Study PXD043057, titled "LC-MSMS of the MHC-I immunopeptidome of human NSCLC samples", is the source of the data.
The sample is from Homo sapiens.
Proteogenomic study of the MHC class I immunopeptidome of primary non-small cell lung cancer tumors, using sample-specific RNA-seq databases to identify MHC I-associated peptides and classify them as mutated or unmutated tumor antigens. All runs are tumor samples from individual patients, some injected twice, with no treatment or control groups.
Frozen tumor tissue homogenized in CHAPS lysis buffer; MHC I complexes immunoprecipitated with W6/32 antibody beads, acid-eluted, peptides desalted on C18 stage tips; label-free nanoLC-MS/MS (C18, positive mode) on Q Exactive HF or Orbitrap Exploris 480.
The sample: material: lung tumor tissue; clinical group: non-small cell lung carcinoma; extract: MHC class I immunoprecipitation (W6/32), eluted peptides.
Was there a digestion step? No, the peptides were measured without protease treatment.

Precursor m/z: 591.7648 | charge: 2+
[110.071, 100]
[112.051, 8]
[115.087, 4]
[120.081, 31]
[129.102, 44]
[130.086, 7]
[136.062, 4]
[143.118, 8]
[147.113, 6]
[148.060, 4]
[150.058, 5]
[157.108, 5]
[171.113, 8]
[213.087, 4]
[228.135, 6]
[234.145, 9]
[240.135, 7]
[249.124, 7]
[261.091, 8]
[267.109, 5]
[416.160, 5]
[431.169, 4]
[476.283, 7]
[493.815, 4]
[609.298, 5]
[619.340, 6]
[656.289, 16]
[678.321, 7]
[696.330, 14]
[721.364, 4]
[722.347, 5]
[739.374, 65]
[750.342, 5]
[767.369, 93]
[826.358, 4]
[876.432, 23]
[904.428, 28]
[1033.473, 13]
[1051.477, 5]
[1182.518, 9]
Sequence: RPPEESAHEM - near certain
Modified residues: none; Chemical formula: C48H75N15O18S; Calculated mass: 1181.5135 Da; Share of listed intensity explained: 64%; Backbone bonds with an ion: 5 of 9; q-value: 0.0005; Source protein: Eukaryotic peptide chain release factor GTP-binding subunit ERF3A (GSPT1, P15170); Precursor neutral mass: 1181.515 Da; Stretches of unproven order: R1-E5
Ion assignments: H immonium (110.071); y1 (150.058); y2-H2O (261.091); int HE (267.109); y3 (416.160); b5 (609.298); b6-H2O (678.321); b6 (696.330); a7 (739.374); b7-NH3 (750.342); b7 (767.369); a8 (876.432); b8 (904.428); b9 (1033.473); precursor (1182.518)